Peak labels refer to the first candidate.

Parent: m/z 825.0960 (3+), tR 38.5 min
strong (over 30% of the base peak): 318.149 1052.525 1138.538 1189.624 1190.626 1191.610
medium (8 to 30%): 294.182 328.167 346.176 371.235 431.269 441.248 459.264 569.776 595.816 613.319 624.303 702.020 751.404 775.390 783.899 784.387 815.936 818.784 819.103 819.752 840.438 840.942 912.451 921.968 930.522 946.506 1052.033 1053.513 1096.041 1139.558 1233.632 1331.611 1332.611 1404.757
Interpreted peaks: 371.235 b4, 569.776 y9 2+, 624.303 int(PYYLS), 775.390 y6, 783.899 y13 2+, 819.103 precursor-H2O 3+, 840.438 y14 2+, 840.942 b15-H2O 2+, 912.451 y7, 921.968 y15 2+, 1052.033 b18 2+, 1138.538 y9
First choice: IGISPYYLSLIDPEHPFC[Carbamidomethyl]PVR
Confidence: probable
Formula: C116H173N27O31S
Mass error: +6.1 ppm
Share of listed intensity explained: 24%
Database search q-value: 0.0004
From protein: L-lysine 2,3-aminomutase (kamA, Q1D3A9)
Precursor neutral mass: 2472.266 Da
Stretches of unproven order: I1-S4, P5-Y6, S9-D12, P13-E14, P16-C18, P19-R21

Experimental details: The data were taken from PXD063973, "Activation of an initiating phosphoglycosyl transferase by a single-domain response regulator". Derived from Myxococcus xanthus DK 1622. The protein sample was treated with trypsin for digestion. The instrument in this experiment was Orbitrap Exploris 480; ions were fragmented by HCD.